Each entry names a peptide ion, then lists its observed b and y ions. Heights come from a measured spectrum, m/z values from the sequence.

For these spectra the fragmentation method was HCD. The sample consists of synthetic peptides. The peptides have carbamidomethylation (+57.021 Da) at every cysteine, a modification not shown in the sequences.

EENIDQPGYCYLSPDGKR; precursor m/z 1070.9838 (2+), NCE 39
175.119 414 y1
259.092 270 b2
303.214 39 y2
360.235 999 y3
373.135 286 b3
486.219 39 b4
572.315 218 y5
659.347 202 y6
772.431 70 y7
935.495 60 y8
1095.525 100 y9
1315.610 46 y11
1412.663 182 y12

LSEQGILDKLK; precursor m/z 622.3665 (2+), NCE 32
147.113 211 y1
201.123 274 b2
260.197 156 y2
330.166 65 b3
388.292 290 y3
457.787 145 y8^2
458.225 70 b4
503.319 265 y4
515.246 124 b5
522.308 243 y9^2
565.824 668 y10^2
616.403 546 y5
628.330 78 b6
729.487 177 y6
741.414 8 b7
786.508 999 y7
856.441 36 b8
914.567 318 y8
984.536 81 b9
1043.609 274 y9
1097.620 101 b10
1130.642 296 y10

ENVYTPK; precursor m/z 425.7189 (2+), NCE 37
147.113 233 y1
244.093 85 b2
244.166 999 y2
254.642 3 y4^2
343.161 5 b3
345.213 310 y3
508.277 76 y4
607.345 38 y5
721.388 11 y6